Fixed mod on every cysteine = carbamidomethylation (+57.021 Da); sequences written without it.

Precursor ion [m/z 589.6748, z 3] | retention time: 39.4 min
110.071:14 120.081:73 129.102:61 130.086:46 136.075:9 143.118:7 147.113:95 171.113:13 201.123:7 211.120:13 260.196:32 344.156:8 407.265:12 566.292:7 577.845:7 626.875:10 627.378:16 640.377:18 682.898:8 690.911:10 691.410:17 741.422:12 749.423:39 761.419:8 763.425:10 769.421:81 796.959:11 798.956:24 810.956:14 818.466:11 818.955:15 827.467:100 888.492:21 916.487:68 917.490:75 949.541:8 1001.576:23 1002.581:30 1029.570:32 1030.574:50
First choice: LGVSIREELLRPQEK (confidence 0.90)
Mods: none
Mass error: -1.4 ppm
Matched intensity: 38%
Cleavages seen: 4 of 14
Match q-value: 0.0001
Stretches of unproven order: S4-E14
Interpreted peaks: y14^2+ (827.467), y1 (147.113), y1-H2O (129.102), y1-NH3 (130.086), y12^2+ (749.423), y13^2+ (798.956), y14-NH3^2+ (818.955), b14^2+ (810.956), b2 (171.113), y14-H2O^2+ (818.466), a2 (143.118)
Likely also present: ARIVAEEFLK (2+, m/z 588.34): y2 (260.196), y3 (407.265), b6 (640.377), b7 (769.421), b8 (916.487), b9 (1029.570)

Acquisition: Organisms in this study: Homo sapiens and Mus musculus. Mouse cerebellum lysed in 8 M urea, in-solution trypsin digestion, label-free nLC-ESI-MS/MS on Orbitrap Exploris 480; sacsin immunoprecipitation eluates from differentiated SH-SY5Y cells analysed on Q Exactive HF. Enzymatic digestion was performed using trypsin. The data were collected using HCD fragmentation.